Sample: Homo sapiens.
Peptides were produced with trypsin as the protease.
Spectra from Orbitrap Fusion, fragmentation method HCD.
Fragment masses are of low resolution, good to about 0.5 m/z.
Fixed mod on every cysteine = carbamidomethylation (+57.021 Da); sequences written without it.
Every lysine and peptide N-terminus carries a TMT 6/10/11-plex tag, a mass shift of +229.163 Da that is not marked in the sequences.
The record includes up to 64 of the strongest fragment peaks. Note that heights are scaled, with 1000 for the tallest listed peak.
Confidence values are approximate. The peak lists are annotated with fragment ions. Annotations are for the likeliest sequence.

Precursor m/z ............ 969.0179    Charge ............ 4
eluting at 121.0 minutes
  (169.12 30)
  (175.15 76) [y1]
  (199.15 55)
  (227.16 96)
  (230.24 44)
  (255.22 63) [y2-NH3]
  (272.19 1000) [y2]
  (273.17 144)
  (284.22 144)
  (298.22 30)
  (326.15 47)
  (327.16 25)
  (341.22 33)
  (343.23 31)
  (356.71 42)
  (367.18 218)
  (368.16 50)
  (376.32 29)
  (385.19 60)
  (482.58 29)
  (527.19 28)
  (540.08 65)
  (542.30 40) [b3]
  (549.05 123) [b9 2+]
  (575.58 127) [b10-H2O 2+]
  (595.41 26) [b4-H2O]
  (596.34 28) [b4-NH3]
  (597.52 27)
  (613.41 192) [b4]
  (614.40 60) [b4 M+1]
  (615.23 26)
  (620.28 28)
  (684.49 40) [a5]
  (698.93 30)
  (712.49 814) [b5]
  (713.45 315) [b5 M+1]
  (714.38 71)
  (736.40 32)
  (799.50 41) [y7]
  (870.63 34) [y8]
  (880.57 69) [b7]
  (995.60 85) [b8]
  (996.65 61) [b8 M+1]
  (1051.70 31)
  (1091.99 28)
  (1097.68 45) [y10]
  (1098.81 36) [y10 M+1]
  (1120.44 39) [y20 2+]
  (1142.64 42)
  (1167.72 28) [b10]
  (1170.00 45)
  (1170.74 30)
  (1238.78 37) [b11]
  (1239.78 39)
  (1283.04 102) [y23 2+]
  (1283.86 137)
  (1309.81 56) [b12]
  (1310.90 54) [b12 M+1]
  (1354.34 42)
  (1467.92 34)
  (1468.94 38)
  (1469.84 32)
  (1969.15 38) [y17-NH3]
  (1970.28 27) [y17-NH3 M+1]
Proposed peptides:
1. PQSAVPADTAAAPEVGPVLRPLYMDVQATTPLDPR (prob. 0.98)
Molecular formula: C169[13C]4H279N44[15N]O53S; Calculated monoisotopic mass: 3872.0345 Da; Matched intensity: 66%; Bonds covered: 15 of 34